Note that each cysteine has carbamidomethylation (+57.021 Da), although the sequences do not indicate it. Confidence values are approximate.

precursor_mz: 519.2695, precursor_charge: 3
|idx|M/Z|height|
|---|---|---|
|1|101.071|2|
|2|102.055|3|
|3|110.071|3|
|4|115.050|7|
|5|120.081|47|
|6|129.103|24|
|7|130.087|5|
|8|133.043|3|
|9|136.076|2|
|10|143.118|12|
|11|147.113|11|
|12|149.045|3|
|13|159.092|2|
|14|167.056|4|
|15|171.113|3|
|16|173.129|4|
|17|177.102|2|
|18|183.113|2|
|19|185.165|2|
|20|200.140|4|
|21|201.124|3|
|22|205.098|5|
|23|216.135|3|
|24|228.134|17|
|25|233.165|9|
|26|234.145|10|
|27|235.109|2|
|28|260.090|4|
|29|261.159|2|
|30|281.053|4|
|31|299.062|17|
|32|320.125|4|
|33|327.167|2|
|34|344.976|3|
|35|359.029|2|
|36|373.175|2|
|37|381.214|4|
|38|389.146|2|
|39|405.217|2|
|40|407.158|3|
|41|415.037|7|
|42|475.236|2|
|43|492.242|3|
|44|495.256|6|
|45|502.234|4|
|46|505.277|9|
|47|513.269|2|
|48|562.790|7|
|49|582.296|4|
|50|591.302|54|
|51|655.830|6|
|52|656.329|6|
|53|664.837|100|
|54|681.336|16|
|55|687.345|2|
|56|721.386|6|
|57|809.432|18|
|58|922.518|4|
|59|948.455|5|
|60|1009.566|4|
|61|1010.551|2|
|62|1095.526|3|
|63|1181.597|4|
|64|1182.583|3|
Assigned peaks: 147.113 y1, 234.145 y2, 381.214 y3, 495.256 y4, 681.336 y5, 809.432 y6, 405.217 y6^2, 922.518 y7, 505.277 y8^2, 562.790 y9^2, 1181.597 y10, 591.302 y10^2, 664.837 y11^2, 721.386 y12^2, 115.050 b2, 228.134 b3, 129.103 y1-H2O, 130.087 y1-NH3, 216.135 y2-H2O, 582.296 y10-H2O^2, 655.830 y11-H2O^2, 656.329 y11-NH3^2, 200.140 a3, 513.269 precursor-H2O^3, 143.118 GL-CO internal, 171.113 GL internal, 173.129 SI-CO internal, 177.102 FG-CO internal, 183.113 SI-H2O internal, 201.124 SI internal, 205.098 FG internal, 233.165 LF-CO internal, 235.109 FS internal, 260.090 GDS internal, 261.159 LF internal, 320.125 FGD internal, 373.175 GDSI internal, 407.158 FGDS internal, 120.081 imm F, 159.092 imm W
Putative peptide: GGLFGDSIKWNFSK - high
Molecular formula: C73H106N18O20; Precursor error: +2.3 ppm; Intensity explained: 84%

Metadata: Experimental condition: material: tempeh; extract: SDS lysate, S-Trap tryptic peptides. Proteins were cut into peptides with trypsin. The instrument was Orbitrap Exploris 480, and the fragmentation method was HCD.